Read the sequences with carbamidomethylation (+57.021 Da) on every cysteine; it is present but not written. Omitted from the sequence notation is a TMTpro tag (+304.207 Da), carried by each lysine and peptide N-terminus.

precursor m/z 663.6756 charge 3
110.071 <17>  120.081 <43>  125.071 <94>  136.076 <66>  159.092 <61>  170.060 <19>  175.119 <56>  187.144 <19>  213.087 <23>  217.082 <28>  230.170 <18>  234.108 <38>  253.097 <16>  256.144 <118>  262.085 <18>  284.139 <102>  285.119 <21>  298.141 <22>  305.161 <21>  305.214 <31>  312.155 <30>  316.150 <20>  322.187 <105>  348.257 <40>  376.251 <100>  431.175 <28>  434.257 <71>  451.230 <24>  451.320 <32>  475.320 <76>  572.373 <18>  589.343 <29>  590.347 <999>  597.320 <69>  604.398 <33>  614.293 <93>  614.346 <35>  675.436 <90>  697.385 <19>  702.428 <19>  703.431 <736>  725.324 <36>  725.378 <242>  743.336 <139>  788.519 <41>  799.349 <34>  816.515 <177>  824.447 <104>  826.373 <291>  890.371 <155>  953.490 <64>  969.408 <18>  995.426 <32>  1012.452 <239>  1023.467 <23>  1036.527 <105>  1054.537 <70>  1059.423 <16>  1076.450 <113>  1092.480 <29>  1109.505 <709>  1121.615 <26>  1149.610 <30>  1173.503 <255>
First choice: AVDLIPWM[Oxidation]EYEFR - firm
PTMs: oxidation on M8
Molecular formula: C87[13C]7H138N18[15N]2O25S
Monoisotopic mass: 1988.0038 Da
Error: +0.6 ppm
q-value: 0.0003
Source protein: Contactin-1 (Cntn1, Q63198)
Position in protein: 670-682
Order not fixed by the main ion series: none
Peaks accounted for: 120.081 -> F immonium, 136.076 -> Y immonium, 159.092 -> W immonium, 175.119 -> y1, 256.144 -> internal PW-CO, 284.139 -> internal PW, 305.161 -> y2-NH3, 305.214 -> whole tag, 322.187 -> y2, 348.257 -> a1, 376.251 -> b1, 431.175 -> internal PWM[Oxidation], 451.230 -> y3, 475.320 -> b2, 590.347 -> b3, 614.293 -> y4, 675.436 -> a4, 703.431 -> b4, 725.324 -> y5-H2O, 743.336 -> y5, 788.519 -> a5, 816.515 -> b5, 826.373 -> y6-CH4SO, 890.371 -> y6, 1012.452 -> y7-CH4SO, 1059.423 -> y7-NH3, 1076.450 -> y7, 1109.505 -> y8-CH4SO, 1173.503 -> y8

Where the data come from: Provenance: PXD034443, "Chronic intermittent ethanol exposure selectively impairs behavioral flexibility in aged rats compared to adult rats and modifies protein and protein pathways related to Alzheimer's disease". The sample was obtained from Rattus norvegicus. The sample: material: hippocampus; time: aged (70 weeks old at start); tmt mix: ethanol gavage and water gavage rats; fraction: 17. Proteins were cut into peptides with trypsin. Recorded on Q Exactive HF.